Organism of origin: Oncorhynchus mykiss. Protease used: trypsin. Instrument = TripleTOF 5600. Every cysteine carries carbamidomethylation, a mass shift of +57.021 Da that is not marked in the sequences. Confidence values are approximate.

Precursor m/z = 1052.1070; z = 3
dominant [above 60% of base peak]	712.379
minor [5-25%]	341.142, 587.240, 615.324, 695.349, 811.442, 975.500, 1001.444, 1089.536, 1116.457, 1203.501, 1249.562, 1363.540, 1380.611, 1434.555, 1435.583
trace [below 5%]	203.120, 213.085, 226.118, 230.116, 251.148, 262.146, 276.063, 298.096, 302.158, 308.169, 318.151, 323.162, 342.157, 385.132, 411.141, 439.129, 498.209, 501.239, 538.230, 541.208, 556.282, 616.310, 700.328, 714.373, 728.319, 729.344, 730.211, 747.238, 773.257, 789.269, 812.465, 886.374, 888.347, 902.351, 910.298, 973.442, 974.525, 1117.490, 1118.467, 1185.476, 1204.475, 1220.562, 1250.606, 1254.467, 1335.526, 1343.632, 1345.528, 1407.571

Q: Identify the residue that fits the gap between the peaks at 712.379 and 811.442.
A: Gap: 99.063 | Match: valine (V) | Residue mass: 99.068

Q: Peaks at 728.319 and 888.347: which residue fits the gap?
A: They sit 160.028 apart, and that matches cysteine (C) with carbamidomethylation (residue mass 160.031).

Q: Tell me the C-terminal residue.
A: R, that is, arginine.

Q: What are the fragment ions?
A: {"y(2) +SR": 262.146, "y(5) +PQQ": 615.324, "y(5)^2": 308.169, "y(6) +P": 712.379, "y(7) +V": 811.442, "y(9) +DY": 1089.536, "y(10) +C": 1249.562, "y(11) +M": 1380.611, "b(3) +VMS": 318.151, "b(6) +CHI": 728.319, "b(7) +C": 888.347, "b(8) +L": 1001.444, "b(9) +D": 1116.457, "b(10) +S": 1203.501, "b(11) +C": 1363.540, "b(12) +A": 1434.555, "y(4)-NH3": 501.239, "y(6)-NH3": 695.349, "b(10)-H2O": 1185.476, "b(11)-H2O": 1345.528, "a(2)": 203.120, "a(6)": 700.328, "a(8)": 973.442, "internal PQ": 226.118, "internal CH": 298.096, "internal SCH": 385.132, "internal CDY": 439.129}

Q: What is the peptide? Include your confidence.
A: VMSCHICLDSCAPDQMCDYVPPQQSR [very strong]